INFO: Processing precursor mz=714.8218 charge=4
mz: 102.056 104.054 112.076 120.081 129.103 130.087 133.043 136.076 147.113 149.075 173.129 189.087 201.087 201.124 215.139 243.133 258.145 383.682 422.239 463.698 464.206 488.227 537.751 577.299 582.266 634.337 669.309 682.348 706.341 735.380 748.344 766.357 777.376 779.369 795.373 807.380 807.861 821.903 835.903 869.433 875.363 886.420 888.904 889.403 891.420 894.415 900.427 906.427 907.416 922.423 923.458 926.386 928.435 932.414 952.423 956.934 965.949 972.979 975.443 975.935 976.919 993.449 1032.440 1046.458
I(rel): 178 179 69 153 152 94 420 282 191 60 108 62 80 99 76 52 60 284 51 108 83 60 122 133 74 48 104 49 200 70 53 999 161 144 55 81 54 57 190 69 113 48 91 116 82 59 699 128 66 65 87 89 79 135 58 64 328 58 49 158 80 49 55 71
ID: KGDYIEAESSYSRALEMC[+57.0215]PSC[+57.0215]FQK [very strong, 99%]
Theoretical neutral mass: 2855.2565 Da
Share of listed intensity explained: 79%
Species: Homo sapiens
Observed mass: 2855.258 Da
Residues the ladder does not order: K1-Y4, S12-A14, F22-Q23
Peak labels: Imm-E (102.056), Imm-M (104.054), Imm-F (120.081), y1-18 (129.103), y1-17 (130.087), Imm-C(cam) (133.043), Imm-Y (136.076), y1 (147.113), int(EA) (201.087), int(IE-28) (215.139), int(IE) (243.133), y2-17 (258.145), y6^2 (383.682), y3 (422.239), y7^2 (463.698), b4 (464.206), b9-18^2 (488.227), b5 (577.299), y4 (582.266), y5 (669.309), b6 (706.341), y6-18 (748.344), y6 (766.357), b7 (777.376), b14^2 (779.369), y13^2 (807.380), b15^2 (835.903), y14^2 (888.904), b8-17 (889.403), b16-18^2 (891.420), b16^2 (900.427), b8 (906.427), y7 (926.386), y15^2 (932.414), b17-18^2 (956.934), b17^2 (965.949), b9-18 (975.443), y16^2 (975.935), b9 (993.449)

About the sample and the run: Biological source: Homo sapiens. Conditions of this sample: material: colorectal tissue, microdissected cells (FFPE); clinical group: adenoma. enzyme=trypsin. Ion dissociation was performed by HCD.